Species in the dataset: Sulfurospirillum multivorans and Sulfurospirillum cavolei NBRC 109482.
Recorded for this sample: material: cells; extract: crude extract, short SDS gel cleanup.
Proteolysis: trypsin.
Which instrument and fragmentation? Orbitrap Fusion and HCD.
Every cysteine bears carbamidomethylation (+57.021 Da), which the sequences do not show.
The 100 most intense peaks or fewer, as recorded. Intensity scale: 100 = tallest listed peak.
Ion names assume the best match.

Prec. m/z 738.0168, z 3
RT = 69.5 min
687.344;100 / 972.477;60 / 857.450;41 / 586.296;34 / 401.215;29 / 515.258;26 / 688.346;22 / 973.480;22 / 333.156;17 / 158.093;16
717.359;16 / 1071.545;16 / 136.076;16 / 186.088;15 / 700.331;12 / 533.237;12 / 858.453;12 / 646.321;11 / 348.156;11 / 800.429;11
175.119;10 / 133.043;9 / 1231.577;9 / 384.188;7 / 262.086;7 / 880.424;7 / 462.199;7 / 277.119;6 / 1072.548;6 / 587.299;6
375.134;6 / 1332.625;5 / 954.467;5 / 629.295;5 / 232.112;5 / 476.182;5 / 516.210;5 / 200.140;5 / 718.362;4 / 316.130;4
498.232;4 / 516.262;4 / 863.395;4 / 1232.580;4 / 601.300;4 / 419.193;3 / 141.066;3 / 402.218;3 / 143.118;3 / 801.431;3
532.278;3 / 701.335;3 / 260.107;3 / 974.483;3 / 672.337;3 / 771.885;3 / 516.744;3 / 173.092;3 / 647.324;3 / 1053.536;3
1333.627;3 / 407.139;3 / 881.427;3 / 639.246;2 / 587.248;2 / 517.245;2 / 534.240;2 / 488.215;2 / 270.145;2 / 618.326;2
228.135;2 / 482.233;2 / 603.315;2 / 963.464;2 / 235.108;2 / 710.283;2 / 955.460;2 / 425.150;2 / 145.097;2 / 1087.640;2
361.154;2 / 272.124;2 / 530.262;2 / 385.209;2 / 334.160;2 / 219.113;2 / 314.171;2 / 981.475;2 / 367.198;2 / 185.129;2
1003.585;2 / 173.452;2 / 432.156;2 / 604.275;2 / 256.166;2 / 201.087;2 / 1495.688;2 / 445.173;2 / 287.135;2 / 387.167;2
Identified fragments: 175.119 y1 +R | 401.215 y3 +PE | 515.258 y4 +N | 586.296 y5 +A | 687.344 y6 +T | 800.429 y7 +I | 857.450 y8 +G | 972.477 y9 +D | 1071.545 y10 +V | 1231.577 y11 +C | 1332.625 y12 +T | 1495.688 y13 +Y | 186.088 b2 +NA | 333.156 b3 +F | 462.199 b4 +E | 533.237 b5 +A | 646.321 b6 +L | 717.359 b7 +A | 880.424 b8 +Y | 981.475 b9 +T | 287.135 y2-NH3 | 384.188 y3-NH3 | 498.232 y4-NH3 | 954.467 y9-H2O | 1053.536 y10-H2O | 316.130 b3-NH3 | 445.173 b4-NH3 | 516.210 b5-NH3 | 629.295 b6-NH3 | 700.331 b7-NH3 | 863.395 b8-NH3 | 963.464 b9-H2O | 158.093 a2 | 618.326 a6 | 145.097 int(TA-CO) | 173.092 int(TA) | 185.129 int(AL) | 201.087 int(EA) | 219.113 int(AF) | 232.112 int(CV-CO) | 235.108 int(AY) | 256.166 int(ALA) | 260.107 int(CV) | 262.086 int(TC) | 272.124 int(VDG) | 277.119 int(FE) | 314.171 int(EAL) | 348.156 int(AFE) | 361.154 int(TCV) | 375.134 int(CVD) | 385.209 int(EALA) | 407.139 int(YTC-H2O) | 419.193 int(AFEA) | 425.150 int(YTC) | 432.156 int(CVDG) | 476.182 int(TCVD) | 133.043 imm. C(cam) | 136.076 imm. Y | 334.160 b3 isotope | 402.218 y3 isotope | 516.262 y4 isotope | 534.240 b5 isotope | 587.299 y5 isotope | 647.324 b6 isotope | 688.346 y6 isotope | 701.335 b7-NH3 isotope | 718.362 b7 isotope | 801.431 y7 isotope | 858.453 y8 isotope | 881.427 b8 isotope | 973.480 y9 isotope | 974.483 y9 2nd isotope | 1072.548 y10 isotope | 1232.580 y11 isotope | 1333.627 y12 isotope
Peptide: NAFEALAYTCVDGITANPER [secure]
Monoisotopic mass: 2211.0266 Da
Precursor mass error: +0.9 ppm
Intensity explained: 92%
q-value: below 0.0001
Protein match: Aspartate ammonia-lyase (aspA2, A0AA86E0R0)
Position in protein: 378-397
Organism: Sulfurospirillum multivorans
Precursor neutral mass: 2211.029 Da